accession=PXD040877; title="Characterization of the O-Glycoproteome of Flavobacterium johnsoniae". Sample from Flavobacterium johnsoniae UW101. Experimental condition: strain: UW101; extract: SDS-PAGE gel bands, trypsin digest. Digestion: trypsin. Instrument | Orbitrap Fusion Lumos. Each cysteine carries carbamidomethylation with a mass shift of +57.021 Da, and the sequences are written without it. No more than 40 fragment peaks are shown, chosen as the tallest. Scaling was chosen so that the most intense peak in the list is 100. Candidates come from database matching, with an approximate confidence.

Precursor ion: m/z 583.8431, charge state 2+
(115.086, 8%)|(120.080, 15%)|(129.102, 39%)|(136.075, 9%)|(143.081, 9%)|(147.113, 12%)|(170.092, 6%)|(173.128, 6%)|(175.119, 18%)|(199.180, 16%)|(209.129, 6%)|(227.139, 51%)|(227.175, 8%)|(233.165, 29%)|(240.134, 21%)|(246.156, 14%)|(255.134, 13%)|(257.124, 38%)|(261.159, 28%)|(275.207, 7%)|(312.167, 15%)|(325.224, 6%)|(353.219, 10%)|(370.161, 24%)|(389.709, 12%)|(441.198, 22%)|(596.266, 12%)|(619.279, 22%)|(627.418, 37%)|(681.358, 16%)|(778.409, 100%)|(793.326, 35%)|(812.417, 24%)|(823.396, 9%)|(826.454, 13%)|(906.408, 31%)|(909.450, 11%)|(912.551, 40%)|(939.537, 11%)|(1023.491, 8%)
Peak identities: 147.113 is y1 +K | 275.207 is y2 +K | 627.418 is y6 | 912.551 is y9 +DAV | 255.134 is b2 +(+26.02)-EV | 370.161 is b3 +D | 441.198 is b4 +A | 129.102 is y1-H2O | 227.139 is a2 | 240.134 is int(PAA) | 353.219 is int(PAAI)
Best candidate: (+26.02)-EVDAVPAAIKK
How sure: 85%
Modifications: an acetaldehyde adduct on the N-terminus; Monoisotopic mass: 1165.6707 Da; Share of listed intensity explained: 34%; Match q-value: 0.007; Protein's organism: Flavobacterium johnsoniae; Neutral mass: 1165.672 Da